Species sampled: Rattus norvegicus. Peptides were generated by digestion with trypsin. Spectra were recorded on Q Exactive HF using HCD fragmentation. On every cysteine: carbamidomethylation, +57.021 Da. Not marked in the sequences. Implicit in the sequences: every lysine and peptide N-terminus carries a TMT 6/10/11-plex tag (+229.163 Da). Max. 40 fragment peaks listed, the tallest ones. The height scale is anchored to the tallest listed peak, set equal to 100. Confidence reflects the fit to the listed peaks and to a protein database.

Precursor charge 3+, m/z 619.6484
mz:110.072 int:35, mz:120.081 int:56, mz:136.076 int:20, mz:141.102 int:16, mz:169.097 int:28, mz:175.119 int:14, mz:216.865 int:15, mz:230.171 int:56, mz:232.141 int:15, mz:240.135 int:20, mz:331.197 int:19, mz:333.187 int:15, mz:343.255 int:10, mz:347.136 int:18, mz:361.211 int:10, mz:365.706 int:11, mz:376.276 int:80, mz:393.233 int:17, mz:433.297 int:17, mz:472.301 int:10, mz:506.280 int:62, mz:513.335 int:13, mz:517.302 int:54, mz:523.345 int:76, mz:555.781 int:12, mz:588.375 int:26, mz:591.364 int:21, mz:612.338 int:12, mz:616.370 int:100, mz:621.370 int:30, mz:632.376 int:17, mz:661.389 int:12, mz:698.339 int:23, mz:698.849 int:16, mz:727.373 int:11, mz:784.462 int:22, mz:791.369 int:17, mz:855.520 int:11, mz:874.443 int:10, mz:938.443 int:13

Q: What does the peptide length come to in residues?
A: Its length is 15 residues.

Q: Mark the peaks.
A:
y1 +R 175.119
y2 +G 232.141
y3 +T 333.187
b1 +M 361.211
b3 +VG 517.302
b4 +V 616.370
b6 +PA 784.462
y7-CH4SO 791.369
y8-CH4SO 938.443
a4 588.375
PAA internal 240.135
immonium F 120.081
whole tag 230.171

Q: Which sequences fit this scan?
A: MVGVPAAFDM[+15.9949]M[+15.9949]LTGR
Certainty: near certain
Alternative assignments: none close

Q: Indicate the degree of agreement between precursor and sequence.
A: The computed m/z is 619.6472; the error is therefore +2.0 ppm.